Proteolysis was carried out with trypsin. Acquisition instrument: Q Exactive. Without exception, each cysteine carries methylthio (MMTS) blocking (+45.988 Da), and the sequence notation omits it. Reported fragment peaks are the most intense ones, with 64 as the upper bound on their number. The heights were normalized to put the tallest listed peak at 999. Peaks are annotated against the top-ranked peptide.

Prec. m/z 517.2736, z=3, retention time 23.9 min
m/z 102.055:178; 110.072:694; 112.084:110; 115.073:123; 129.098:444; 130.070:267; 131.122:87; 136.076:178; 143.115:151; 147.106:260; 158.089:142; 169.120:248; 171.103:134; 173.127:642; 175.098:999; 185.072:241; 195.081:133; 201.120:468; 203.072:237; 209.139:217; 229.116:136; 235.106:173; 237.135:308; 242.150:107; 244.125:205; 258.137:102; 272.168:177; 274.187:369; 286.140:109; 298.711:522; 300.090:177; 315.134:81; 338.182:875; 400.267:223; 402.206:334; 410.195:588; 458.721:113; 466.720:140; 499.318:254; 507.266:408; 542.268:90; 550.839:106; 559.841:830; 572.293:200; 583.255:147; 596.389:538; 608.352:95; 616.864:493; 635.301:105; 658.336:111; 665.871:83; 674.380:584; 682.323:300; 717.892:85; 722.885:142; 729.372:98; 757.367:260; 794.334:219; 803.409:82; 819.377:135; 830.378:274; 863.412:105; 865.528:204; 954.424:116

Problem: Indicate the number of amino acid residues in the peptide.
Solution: A total of 14 residues.

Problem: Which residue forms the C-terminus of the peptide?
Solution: Arginine, written R.

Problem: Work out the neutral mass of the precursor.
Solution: Taking the proton mass 1.00728 off the m/z and then multiplying by 3 gives 1548.799 Da.

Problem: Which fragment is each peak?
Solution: [(272.168, "y2 +PR"), (400.267, "y3 +K"), (596.389, "y5 +PV"), (865.528, "y8 +PAT"), (559.841, "y10++ +PR"), (616.864, "y11++ +N"), (674.380, "y12++ +D"), (717.892, "y13++ +S"), (954.424, "b9"), (550.839, "y10-H2O++"), (608.352, "y11-NH3++"), (665.871, "y12-NH3++")]

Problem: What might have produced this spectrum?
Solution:
#1 DSDNPRPATPVKPR | 99%

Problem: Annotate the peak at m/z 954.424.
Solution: m/z 954.424 represents b9, namely the first 9 residues (DSDNPRPAT), charge 1+.

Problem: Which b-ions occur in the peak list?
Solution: b9.